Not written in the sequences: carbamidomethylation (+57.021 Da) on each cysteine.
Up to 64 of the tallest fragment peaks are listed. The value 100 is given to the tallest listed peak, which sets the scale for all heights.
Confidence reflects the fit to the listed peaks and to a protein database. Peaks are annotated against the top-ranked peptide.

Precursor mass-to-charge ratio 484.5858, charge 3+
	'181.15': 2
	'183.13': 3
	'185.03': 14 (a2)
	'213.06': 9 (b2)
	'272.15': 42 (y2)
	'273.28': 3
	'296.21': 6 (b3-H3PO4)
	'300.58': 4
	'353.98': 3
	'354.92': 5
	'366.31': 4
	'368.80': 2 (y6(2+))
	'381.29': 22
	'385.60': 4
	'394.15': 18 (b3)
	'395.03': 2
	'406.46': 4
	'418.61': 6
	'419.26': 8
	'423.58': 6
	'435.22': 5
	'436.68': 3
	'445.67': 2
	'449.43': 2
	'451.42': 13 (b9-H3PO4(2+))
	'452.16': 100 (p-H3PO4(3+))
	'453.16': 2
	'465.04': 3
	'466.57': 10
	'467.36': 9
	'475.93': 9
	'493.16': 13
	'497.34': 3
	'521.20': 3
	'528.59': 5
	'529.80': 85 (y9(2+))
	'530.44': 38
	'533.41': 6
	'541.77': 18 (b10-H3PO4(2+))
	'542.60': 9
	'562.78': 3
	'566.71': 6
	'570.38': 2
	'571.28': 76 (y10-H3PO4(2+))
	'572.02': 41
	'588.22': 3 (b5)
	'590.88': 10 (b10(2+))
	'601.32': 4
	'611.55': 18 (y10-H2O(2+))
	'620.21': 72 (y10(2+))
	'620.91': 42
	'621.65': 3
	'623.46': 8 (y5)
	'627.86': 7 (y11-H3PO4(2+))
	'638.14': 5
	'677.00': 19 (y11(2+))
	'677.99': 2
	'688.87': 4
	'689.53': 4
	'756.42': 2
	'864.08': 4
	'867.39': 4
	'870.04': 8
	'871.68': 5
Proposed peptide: VLT[Phospho]PPKLGLT[Phospho]PR [0.99]
Modifications: phosphorylation on T3 and phosphorylation on T10 | Formula: C60H108N16O21P2 | Calculated monoisotopic mass: 1450.7350 Da | Error: +0.4 ppm | Intensity explained: 61% | Cleavages seen: 7 of 11 | Protein match: F-box/WD repeat-containing protein 9 (Fbxw9, F8VPX2) | Residues: 37-48 | Species: Mus musculus | Observed mass: 1450.736 Da | Order not shown by the fragments: G8-T10, P11-R12

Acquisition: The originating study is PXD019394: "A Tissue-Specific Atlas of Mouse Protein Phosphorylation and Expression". The sample under study is from Mus musculus. Sample details: run type: fraction series; material: testis; extract: phosphopeptides, SCX-IMAC enrichment; fraction: 4. The enzyme used for digestion was trypsin. MS/MS on LTQ Orbitrap, fragmentation by CID. The fragment scans are low resolution (about ±0.5 m/z).